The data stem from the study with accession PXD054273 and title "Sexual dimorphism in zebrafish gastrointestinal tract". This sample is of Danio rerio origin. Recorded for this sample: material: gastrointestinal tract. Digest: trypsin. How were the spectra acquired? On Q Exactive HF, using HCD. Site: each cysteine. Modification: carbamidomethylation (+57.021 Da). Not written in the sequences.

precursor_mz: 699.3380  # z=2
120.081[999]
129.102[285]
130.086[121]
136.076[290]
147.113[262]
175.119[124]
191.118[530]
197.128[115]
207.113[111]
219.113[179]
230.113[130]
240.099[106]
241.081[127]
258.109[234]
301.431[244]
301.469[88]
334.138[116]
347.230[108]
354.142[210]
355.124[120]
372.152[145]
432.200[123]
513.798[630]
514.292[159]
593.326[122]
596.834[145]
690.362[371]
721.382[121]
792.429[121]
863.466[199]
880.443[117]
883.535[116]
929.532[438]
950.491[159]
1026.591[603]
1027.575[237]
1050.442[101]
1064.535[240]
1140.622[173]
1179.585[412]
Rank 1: FADGGSAAQGEFLK - 0.99
Molecular formula: C62H92N16O21 | Monoisotopic mass: 1396.6623 Da | Explained intensity: 43% | Bonds covered: 8 of 13 | Protein: Protein disulfide-isomerase (pdia3, A0A8M1NXI0) | Protein positions: 150-163 | Species: Danio rerio | Precursor neutral mass: 1396.661 Da | Cleavage: one end was not made by the enzyme | Residues whose order the peaks leave open: F1-A2, G10-L13
Peak assignments:
147.11  y1 +K
593.33  y5
721.38  y6 +Q
792.43  y7 +A
863.47  y8 +A
950.49  y9 +S
1064.54  y11 +GG
1179.59  y12 +D
219.11  b2 +FA
334.14  b3 +D
129.10  y1-H2O
130.09  y1-NH3
191.12  a2
230.11  int(SAA)
120.08  Imm-F